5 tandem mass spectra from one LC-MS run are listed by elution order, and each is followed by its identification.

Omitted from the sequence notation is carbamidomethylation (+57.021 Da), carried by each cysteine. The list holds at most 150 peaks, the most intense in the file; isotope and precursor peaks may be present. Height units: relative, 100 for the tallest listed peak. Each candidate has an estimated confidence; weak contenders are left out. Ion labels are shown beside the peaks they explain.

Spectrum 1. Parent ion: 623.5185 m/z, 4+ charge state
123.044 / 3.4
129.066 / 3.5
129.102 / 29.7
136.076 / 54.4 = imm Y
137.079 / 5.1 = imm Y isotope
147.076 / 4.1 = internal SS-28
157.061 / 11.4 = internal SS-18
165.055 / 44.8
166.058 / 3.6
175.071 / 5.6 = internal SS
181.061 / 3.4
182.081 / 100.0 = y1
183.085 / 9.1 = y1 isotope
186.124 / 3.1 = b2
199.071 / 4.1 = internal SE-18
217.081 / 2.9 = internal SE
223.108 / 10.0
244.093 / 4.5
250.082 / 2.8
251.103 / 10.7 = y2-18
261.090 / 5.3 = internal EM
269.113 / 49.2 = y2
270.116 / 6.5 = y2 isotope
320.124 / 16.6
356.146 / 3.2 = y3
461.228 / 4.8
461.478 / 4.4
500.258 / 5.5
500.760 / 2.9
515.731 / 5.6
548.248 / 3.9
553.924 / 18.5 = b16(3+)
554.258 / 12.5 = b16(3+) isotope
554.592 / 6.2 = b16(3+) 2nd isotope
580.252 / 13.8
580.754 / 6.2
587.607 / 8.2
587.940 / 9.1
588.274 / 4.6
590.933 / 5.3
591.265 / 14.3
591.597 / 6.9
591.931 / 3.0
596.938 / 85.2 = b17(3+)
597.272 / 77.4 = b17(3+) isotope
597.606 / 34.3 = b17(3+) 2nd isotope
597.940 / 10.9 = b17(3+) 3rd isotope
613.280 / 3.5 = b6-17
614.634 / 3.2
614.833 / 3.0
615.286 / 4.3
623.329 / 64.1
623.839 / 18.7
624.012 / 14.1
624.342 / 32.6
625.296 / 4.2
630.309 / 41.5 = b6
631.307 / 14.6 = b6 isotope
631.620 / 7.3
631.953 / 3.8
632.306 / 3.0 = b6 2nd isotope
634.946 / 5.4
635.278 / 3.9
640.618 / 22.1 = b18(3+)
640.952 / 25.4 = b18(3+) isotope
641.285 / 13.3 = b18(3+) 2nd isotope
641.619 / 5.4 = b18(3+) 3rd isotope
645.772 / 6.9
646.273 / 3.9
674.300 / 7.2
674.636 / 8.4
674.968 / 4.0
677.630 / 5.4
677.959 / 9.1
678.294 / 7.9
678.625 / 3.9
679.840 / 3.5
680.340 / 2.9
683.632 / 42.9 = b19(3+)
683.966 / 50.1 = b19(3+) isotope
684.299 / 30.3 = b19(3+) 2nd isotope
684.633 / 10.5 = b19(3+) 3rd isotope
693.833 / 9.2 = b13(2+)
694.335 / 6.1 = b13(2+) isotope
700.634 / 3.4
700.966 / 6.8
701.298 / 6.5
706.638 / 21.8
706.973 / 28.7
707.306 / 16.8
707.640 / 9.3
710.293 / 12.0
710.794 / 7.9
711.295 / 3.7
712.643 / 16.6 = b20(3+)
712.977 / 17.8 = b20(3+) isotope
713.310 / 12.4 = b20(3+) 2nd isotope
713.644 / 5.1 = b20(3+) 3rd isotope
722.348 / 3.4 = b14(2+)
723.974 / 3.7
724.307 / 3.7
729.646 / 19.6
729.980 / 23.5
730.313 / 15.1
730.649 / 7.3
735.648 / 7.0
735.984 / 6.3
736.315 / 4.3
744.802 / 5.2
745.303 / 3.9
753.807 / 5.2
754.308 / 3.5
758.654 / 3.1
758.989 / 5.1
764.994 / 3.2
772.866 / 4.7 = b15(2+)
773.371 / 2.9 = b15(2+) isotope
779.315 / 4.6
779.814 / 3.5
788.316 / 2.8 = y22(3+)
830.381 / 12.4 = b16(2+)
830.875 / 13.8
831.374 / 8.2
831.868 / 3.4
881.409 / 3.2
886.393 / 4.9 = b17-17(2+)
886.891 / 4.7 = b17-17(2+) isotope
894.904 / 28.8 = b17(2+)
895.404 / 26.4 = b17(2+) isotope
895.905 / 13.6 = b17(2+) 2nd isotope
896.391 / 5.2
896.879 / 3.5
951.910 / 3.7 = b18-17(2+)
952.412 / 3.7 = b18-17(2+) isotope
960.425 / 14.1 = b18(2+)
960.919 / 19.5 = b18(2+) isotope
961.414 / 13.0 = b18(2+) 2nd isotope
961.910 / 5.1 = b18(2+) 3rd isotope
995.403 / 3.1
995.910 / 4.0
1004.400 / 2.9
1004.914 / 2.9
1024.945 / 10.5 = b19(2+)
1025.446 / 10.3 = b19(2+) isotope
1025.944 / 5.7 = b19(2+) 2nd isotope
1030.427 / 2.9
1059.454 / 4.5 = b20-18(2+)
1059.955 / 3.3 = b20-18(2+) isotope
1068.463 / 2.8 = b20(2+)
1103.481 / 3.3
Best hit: KGLSEDTRSTSSHGTDEMESSSY
Conf.: firm
Chemical formula: C98H155N29O45S; Calculated mass: 2490.0453 Da

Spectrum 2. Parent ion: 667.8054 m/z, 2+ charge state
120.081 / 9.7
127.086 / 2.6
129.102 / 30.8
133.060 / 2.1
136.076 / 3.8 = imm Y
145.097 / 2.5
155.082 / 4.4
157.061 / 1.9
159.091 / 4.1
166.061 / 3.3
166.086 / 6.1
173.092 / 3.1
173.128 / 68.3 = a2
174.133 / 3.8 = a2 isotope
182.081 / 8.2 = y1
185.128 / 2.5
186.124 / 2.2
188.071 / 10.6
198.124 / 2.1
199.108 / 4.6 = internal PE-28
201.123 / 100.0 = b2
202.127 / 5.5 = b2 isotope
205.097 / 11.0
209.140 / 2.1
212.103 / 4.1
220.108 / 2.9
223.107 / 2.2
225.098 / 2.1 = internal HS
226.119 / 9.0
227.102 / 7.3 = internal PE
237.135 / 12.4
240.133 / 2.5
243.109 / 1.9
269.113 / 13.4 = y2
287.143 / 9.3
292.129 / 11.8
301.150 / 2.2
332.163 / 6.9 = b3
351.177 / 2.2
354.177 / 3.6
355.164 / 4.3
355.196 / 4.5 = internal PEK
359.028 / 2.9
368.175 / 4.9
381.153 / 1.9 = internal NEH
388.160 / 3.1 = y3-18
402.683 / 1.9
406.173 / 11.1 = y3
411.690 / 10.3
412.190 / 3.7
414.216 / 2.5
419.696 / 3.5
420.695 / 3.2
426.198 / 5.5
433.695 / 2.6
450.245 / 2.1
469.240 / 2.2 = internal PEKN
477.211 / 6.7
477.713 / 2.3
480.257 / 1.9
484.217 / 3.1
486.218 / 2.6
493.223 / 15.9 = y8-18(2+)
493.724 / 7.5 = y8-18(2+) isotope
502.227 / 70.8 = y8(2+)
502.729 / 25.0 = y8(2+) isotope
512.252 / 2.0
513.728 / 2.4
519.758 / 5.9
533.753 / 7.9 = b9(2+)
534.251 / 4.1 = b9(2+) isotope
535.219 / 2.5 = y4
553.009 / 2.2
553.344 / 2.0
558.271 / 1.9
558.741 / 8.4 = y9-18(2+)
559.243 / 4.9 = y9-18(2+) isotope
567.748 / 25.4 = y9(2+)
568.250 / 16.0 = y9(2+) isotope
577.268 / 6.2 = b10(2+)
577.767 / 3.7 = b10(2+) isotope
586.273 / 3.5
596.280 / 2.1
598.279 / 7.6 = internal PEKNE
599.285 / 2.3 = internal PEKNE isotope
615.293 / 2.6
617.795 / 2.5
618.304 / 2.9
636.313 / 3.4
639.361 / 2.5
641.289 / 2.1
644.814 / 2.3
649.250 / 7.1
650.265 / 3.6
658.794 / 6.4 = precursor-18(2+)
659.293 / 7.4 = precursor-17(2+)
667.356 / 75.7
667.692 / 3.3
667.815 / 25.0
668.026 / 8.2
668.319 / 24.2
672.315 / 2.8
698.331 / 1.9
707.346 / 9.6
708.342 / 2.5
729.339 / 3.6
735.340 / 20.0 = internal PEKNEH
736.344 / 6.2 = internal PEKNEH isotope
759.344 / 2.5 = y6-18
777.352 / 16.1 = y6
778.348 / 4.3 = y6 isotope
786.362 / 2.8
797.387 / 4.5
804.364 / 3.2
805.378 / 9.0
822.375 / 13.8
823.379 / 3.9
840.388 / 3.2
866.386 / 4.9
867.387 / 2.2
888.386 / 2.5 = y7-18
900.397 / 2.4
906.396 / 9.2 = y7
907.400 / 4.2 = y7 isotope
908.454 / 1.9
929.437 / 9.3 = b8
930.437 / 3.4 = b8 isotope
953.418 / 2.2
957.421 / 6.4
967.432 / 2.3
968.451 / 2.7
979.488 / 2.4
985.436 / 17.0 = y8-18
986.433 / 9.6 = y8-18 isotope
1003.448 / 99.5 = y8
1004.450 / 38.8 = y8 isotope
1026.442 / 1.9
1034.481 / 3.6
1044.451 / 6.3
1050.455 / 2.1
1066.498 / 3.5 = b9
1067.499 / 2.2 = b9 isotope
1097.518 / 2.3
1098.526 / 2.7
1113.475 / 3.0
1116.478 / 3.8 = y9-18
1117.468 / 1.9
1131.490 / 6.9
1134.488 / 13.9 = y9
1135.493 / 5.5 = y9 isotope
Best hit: SLMPEKNEHSY
Conf.: firm
Chemical formula: C57H87N15O20S; Calculated mass: 1333.5973 Da
Probable co-eluting peptide: GPMKSGGGGGGGGSSW (2+), giving b2 155.082, y1 205.097, y2 292.129, b4 414.216, b6 558.271, b7 615.293, b8 672.315, b9 729.339, b10 786.362, b12 900.397, b13 957.421, b14 1044.451, y13 1050.455, b15 1131.490

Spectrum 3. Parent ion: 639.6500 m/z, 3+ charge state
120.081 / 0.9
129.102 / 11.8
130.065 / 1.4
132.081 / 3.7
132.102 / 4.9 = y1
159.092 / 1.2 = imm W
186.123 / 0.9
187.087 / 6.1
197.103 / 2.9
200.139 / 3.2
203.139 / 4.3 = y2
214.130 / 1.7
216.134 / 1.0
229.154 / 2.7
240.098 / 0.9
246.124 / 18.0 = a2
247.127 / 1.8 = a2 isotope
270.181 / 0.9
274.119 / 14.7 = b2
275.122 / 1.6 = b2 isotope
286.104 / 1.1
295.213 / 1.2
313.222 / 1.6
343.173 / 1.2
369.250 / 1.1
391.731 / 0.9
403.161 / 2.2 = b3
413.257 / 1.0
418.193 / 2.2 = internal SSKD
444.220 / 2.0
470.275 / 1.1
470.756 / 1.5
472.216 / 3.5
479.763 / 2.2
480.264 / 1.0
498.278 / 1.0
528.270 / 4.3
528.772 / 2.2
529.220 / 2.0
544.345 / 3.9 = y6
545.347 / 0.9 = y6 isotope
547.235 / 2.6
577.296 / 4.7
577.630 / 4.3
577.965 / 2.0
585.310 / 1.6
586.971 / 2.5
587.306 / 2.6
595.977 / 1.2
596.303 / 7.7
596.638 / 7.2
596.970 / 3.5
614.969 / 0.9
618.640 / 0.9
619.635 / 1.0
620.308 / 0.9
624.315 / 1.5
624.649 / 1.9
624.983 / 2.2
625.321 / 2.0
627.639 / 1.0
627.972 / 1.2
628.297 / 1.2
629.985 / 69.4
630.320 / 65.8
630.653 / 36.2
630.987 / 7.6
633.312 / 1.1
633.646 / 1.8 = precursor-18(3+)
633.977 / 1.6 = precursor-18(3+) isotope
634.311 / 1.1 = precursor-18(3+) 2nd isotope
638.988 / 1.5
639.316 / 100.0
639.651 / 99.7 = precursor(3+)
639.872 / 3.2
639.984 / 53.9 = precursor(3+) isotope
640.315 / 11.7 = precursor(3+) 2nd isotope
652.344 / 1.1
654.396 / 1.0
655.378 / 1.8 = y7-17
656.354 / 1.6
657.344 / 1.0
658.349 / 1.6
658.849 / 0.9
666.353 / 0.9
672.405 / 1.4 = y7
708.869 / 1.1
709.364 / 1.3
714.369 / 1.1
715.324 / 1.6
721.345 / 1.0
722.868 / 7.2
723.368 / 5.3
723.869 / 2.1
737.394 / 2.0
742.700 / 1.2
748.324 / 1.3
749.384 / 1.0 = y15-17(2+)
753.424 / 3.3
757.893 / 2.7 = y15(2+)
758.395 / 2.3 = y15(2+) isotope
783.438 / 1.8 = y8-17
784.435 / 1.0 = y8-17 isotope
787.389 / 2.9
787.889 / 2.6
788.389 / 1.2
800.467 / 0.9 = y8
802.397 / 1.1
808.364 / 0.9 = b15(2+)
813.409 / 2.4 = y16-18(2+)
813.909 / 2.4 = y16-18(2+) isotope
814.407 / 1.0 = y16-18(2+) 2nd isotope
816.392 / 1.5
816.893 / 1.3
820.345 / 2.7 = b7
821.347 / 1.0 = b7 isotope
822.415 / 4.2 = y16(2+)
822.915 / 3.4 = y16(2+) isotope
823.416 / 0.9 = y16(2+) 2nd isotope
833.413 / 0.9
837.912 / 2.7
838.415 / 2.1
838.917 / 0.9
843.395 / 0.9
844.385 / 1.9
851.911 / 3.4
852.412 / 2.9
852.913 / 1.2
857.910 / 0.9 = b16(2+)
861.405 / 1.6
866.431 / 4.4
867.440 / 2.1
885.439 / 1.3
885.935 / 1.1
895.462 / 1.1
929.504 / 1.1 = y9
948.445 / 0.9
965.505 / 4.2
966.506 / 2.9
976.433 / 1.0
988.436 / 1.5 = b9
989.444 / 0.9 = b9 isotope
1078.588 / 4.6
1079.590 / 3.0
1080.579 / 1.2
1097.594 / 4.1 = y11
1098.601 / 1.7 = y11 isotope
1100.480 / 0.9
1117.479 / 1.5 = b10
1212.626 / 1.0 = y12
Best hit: SWESSKDPAEQQGKGVAL
Conf.: firm
Chemical formula: C82H129N23O30; Calculated mass: 1915.9276 Da

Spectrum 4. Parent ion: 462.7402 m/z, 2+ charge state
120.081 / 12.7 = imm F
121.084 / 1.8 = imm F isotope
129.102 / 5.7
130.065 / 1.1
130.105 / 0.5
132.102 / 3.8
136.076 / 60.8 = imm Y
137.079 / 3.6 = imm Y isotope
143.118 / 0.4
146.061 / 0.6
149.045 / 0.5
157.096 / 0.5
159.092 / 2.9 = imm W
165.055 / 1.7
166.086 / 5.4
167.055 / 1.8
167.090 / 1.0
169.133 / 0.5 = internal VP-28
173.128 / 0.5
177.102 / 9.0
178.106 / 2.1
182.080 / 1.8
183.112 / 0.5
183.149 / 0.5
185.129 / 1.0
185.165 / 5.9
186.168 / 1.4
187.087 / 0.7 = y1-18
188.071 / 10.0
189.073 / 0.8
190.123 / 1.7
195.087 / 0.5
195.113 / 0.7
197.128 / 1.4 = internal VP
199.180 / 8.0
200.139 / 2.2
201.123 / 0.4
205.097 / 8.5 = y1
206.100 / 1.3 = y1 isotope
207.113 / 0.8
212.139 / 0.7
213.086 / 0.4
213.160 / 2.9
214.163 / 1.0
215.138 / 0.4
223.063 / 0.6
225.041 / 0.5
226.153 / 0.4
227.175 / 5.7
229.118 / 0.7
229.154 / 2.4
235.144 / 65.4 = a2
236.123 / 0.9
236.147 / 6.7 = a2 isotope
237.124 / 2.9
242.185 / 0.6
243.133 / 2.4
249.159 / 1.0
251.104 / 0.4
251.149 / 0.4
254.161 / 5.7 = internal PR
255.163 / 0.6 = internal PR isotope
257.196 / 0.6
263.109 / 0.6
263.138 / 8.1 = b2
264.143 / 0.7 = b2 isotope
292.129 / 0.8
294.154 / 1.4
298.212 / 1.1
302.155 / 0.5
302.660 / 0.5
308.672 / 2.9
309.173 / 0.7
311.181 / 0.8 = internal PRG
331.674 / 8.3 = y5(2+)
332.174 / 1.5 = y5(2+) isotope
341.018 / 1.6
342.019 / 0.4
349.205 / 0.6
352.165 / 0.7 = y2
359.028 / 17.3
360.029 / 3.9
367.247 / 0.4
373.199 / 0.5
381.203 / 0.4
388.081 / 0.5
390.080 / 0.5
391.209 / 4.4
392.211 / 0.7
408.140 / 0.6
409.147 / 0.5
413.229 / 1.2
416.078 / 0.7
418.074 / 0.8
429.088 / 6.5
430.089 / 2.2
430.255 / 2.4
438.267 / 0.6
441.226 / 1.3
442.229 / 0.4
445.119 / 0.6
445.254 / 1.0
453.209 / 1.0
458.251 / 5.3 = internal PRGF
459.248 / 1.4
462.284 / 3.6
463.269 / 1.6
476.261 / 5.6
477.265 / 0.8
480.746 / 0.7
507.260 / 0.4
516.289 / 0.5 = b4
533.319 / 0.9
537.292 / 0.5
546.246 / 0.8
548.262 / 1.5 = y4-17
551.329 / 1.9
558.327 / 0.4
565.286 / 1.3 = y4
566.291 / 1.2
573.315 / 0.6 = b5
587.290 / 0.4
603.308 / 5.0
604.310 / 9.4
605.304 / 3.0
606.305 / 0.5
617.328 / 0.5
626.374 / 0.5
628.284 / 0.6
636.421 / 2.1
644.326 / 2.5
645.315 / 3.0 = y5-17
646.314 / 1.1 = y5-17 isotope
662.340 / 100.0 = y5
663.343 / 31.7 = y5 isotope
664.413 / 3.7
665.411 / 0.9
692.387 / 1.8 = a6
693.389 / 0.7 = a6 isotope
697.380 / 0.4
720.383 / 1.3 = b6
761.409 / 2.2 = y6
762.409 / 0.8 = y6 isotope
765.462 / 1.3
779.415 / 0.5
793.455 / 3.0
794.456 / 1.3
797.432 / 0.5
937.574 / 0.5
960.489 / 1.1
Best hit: YVPRGFW
Conf.: firm
Chemical formula: C47H61N11O9; Calculated mass: 923.4654 Da

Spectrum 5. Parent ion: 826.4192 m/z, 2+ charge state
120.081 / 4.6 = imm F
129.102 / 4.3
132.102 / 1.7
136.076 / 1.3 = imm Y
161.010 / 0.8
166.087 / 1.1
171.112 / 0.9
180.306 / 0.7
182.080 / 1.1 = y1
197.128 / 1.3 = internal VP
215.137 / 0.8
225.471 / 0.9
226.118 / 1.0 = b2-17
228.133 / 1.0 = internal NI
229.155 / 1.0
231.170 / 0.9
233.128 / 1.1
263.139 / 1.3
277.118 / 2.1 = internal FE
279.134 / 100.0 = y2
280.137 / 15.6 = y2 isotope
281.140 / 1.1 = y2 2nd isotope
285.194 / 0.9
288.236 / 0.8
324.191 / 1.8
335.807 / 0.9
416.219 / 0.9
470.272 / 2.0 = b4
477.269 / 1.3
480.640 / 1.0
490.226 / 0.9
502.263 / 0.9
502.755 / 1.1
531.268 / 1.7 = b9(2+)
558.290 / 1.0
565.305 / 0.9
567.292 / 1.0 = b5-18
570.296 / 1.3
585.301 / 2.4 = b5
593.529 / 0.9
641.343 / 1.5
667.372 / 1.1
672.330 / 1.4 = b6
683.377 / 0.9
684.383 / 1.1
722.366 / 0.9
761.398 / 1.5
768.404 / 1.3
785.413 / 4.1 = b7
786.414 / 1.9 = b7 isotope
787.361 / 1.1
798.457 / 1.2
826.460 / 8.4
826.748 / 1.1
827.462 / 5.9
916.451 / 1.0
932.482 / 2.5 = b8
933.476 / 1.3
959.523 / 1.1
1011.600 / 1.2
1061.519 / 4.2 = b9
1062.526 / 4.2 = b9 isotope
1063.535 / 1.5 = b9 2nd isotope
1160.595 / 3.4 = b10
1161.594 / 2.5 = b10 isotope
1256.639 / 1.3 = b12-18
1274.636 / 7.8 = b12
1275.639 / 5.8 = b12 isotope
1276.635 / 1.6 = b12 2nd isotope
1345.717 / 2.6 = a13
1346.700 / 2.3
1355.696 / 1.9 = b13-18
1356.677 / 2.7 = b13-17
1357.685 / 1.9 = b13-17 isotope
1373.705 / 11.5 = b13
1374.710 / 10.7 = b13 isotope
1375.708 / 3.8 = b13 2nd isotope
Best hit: KNNIDSIFEVGGVPY
Conf.: firm
Chemical formula: C75H114N18O24; Calculated mass: 1650.8253 Da

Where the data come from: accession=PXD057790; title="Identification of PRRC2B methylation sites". The origin of the sample is Homo sapiens. Recorded for this sample: strain: HEK 293T; extract: chymotrypsin digest. The sample was digested using chymotrypsin. The measurements used Q Exactive as the mass spectrometer and HCD for fragmentation.